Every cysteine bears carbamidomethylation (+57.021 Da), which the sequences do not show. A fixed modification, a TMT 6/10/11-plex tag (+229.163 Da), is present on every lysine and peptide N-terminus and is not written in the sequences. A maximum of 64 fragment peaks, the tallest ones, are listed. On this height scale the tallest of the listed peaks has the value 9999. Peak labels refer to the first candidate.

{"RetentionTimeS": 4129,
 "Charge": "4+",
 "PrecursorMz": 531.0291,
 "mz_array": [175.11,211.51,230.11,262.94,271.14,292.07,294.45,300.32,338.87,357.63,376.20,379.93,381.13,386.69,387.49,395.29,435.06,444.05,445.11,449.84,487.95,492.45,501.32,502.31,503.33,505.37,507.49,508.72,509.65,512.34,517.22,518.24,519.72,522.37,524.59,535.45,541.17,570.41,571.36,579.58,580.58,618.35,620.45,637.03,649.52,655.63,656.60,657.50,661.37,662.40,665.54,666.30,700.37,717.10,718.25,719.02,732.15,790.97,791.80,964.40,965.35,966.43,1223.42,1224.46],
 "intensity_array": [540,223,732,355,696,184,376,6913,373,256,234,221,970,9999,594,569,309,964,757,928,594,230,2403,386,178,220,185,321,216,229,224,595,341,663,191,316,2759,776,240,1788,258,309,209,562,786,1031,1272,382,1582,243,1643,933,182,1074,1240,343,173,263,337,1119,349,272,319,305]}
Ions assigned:
  175.11 y1 +R
  449.84 y5(2+)
  386.69 y8(3+) +SGD
  637.03 y9(2+) +D
  665.54 y10(2+) +G
  501.32 b3 +VGD
  661.37 b4 +C
  964.40 b7 +MGD
  1223.42 b10 +SGD
  790.97 b11(2+) +K
  656.60 y10-H2O(2+)
  444.05 y10(3+) or y3
  541.17 y4 or y12(3+)
  579.58 y8(2+) or y13(3+)
  502.31 b3 13C
  662.40 b4 13C
  965.35 b7 13C
  1224.46 b10 13C
Shortlist: {"VGDCMGDSGDKPLRR": "high"}
Modifications: only the fixed ones | Elemental formula: C81[13C]8H151N25[15N]2O28S2 | Monoisotopic mass: 2120.0872 Da | Intensity explained: 51% | Bond coverage: 8 of 14 | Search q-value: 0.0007 | Source protein: Sodium-dependent phosphate transporter 1 (SLC20A1, Q8WUM9) | Position in protein: 400-414 | Organism: Homo sapiens

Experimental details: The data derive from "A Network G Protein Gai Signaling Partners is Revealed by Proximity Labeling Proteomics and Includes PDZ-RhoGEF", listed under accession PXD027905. In terms of species, the sample is from Homo sapiens. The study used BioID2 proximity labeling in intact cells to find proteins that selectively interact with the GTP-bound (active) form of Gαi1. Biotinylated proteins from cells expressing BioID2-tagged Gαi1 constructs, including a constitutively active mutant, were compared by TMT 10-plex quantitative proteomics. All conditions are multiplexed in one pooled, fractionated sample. Reduction with DTT, chloroacetamide alkylation, trypsin digestion, C18 desalting, TMT10plex labeling, pooled, high-pH reversed-phase fractionation into 8 fractions; nano-LC C18 50 cm, Orbitrap Fusion, multinotch SPS-MS3 quantitation. Enzyme used for proteolysis: trypsin. Tandem mass spectra were obtained on Orbitrap Fusion by means of CID fragmentation. The fragment scans are low resolution (about ±0.5 m/z).